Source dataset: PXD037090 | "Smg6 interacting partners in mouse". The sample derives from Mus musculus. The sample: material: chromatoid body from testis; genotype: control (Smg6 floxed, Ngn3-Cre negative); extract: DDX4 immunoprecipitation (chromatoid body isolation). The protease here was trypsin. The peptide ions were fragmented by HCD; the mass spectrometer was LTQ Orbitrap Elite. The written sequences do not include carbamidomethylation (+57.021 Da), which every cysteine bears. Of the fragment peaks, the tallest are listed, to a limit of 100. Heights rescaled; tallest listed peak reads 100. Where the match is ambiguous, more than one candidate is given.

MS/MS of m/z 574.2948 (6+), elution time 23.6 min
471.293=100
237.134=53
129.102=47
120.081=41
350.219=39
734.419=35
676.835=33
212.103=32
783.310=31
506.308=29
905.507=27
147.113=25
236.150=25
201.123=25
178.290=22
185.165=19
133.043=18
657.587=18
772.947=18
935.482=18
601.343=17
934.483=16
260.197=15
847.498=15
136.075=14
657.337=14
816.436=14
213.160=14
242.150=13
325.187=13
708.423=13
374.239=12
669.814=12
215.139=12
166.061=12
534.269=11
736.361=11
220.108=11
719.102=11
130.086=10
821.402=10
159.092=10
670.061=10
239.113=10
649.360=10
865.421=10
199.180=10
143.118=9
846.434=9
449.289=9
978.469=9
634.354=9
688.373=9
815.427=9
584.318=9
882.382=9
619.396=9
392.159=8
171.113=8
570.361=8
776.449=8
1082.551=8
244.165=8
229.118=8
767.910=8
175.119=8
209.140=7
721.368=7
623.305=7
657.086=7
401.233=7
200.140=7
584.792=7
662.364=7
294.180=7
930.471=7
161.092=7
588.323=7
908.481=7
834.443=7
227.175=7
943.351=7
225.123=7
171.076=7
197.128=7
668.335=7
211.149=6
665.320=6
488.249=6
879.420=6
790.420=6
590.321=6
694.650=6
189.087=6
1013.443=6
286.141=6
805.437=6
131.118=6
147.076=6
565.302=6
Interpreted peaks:
- y1 +K, 147.113
- y2 +I, 260.197
- y3 +N, 374.239
- y4 +P, 471.293
- y4^2, 236.150
- y5 +V, 570.361
- y7 +MD, 816.436
- y8 +N, 930.471
- y9^2 +H, 534.269
- y10^2 +T, 584.792
- y12^2 +PS, 676.835
- y22^3, 865.421
- b2 +VH, 237.134
- b3 +L, 350.219
- b4 +V, 449.289
- b5 +G, 506.308
- b6 +I, 619.396
- b7 +D, 734.419
- b8 +I, 847.498
- b16^2, 908.481
- y1-H2O, 129.102
- y1-NH3, 130.086
- a2, 209.140
- internal-GID, 286.141
- internal-PNI, 325.187
- immonium F, 120.081
- immonium C(cam), 133.043
- immonium Y, 136.075
Best hit: VHLVGIDIFTGKKYEDICPSTHNMDVPNIK
Probability: 99%
Modified residues: only the fixed ones | Share of listed intensity explained: 45% | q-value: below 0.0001